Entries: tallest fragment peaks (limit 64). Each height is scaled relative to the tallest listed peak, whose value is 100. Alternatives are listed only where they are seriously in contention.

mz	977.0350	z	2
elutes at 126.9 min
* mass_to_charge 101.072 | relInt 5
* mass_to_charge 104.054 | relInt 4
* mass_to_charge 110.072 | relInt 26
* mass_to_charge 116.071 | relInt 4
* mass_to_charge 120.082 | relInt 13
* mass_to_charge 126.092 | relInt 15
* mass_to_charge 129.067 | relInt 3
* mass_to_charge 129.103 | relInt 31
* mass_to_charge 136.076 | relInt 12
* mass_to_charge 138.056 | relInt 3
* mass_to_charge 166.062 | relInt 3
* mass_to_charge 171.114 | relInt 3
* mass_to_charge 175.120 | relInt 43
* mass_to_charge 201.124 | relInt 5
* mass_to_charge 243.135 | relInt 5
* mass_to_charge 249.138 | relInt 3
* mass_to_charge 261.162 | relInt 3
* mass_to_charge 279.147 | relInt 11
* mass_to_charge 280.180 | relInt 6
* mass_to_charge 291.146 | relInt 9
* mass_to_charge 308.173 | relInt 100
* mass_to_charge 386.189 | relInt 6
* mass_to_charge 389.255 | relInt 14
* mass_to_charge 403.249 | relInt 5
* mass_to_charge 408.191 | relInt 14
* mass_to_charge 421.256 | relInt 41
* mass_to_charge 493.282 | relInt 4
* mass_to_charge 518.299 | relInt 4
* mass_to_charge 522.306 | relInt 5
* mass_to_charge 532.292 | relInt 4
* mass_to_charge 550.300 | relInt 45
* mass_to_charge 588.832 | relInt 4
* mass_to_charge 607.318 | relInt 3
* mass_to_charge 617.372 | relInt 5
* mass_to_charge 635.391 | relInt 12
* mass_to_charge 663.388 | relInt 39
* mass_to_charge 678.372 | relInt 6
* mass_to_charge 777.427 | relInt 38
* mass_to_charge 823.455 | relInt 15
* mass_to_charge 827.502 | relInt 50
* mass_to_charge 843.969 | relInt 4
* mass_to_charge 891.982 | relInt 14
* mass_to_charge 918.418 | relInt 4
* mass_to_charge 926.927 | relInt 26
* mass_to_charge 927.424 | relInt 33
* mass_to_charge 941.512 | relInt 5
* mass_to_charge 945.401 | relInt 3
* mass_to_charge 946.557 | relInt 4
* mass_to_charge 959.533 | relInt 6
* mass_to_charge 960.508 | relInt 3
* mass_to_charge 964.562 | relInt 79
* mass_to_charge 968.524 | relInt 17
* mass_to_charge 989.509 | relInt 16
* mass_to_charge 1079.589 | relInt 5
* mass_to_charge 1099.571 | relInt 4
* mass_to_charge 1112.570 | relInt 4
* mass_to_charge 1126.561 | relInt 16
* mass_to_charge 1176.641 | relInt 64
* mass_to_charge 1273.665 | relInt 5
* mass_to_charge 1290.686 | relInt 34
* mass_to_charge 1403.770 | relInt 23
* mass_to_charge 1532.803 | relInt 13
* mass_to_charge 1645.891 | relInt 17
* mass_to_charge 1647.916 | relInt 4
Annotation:
175.120	y1
389.255	y3
518.299	y4
827.502	y7
964.562	y8
1079.589	y9
1176.641	y10
1290.686	y11
1403.770	y12
1532.803	y13
1645.891	y14
823.455	y14 2+
891.982	y15 2+
171.114	b1
308.173	b2
421.256	b3
550.300	b4
663.388	b5
777.427	b6
989.509	b8
1126.561	b9
946.557	y8-H2O
1273.665	y11-NH3
291.146	b2-NH3
403.249	b3-H2O
532.292	b4-H2O
280.180	a2
522.306	a4
635.391	a5
968.524	p-NH3 2+
243.135	internal LE
493.282	internal HLEI
110.072	imm. H
Shortlist: {"(+42.01)-KHLEINPDHPIVETLR": "99%"}
PTMs: acetylation on the N-terminus; Molecular formula: C87H141N25O26; Mass error: +3.8 ppm; Organism: Homo sapiens; Observed mass: 1952.055 Da

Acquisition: The biological material was derived from Homo sapiens. Recorded for this sample: material: cell line; strain: IOSE397. Peptides were produced with trypsin as the protease. Precursor fragmentation: HCD.